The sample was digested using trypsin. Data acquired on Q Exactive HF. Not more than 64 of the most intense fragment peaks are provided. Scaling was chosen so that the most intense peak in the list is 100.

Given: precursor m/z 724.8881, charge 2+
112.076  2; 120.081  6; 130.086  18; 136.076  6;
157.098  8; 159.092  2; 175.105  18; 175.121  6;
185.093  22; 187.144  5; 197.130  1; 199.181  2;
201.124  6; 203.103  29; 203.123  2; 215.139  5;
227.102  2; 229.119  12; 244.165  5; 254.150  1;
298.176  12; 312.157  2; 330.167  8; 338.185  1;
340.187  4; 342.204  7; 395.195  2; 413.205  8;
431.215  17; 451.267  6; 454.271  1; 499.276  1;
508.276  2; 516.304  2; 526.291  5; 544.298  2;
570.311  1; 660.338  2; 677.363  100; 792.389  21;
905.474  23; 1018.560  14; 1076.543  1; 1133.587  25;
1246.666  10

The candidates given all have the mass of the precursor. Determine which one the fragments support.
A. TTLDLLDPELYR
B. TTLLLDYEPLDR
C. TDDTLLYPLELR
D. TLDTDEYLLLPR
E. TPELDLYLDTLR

TTLDLLDPELYR, candidate A. b and y ions that find a matching peak: 12 for A, 5 for B, 1 for C, 5 for D and 1 for E.

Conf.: 99%
Matched peaks:
175.121 y1 +R
338.185 y2 +Y
451.267 y3 +L
677.363 y5 +PE
792.389 y6 +D
905.474 y7 +L
1018.560 y8 +L
1133.587 y9 +D
1246.666 y10 +L
203.103 b2 +TT
431.215 b4 +LD
544.298 b5 +L
660.338 y5-NH3
185.093 b2-H2O
298.176 b3-H2O
413.205 b4-H2O
526.291 b5-H2O
175.105 a2
516.304 a5
187.144 internal TL-CO
197.130 internal TL-H2O
201.124 internal LD-CO
215.139 internal TL
227.102 internal PE
229.119 internal LD
312.157 internal TLD-H2O
330.167 internal TLD
340.187 internal PEL
342.204 internal LDL
136.076 Imm-Y